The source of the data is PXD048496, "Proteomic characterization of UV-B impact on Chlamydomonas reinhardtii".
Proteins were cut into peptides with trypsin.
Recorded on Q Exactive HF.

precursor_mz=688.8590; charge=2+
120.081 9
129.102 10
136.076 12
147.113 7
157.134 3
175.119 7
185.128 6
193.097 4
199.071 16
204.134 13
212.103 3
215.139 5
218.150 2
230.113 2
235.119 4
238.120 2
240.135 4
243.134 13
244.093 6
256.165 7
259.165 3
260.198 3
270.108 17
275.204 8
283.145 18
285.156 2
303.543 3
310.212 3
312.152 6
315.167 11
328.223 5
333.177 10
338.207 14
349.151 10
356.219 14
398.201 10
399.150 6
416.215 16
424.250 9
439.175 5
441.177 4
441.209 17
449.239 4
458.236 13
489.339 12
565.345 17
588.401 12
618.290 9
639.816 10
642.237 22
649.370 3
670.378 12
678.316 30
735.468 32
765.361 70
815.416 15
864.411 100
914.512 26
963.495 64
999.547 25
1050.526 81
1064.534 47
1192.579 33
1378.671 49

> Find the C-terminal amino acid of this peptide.
Arginine, written R.

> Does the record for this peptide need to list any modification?
No modifications to list.

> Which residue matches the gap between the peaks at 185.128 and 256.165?
The residue mass of alanine (A) is 71.037, which matches the gap of 71.037.

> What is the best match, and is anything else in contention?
{"ALAASVVSGYPGER": "very high"}

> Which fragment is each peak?
175.119 = y1, 458.236 = y4, 678.316 = y6, 765.361 = y7, 864.411 = y8, 963.495 = y9, 1050.526 = y10, 1192.579 = y12, 185.128 = b2, 256.165 = b3, 441.209 = y4-NH3, 157.134 = a2, 212.103 = internal-AAS-H2O, 230.113 = internal-AAS, 136.076 = Imm-Y

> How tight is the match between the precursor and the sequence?
The deviation from the calculated m/z of 688.8621 is -4.5 ppm.

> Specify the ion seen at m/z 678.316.
Peak at m/z 678.316, assigned y6: the last 6 residues (GYPGER), charge 1+.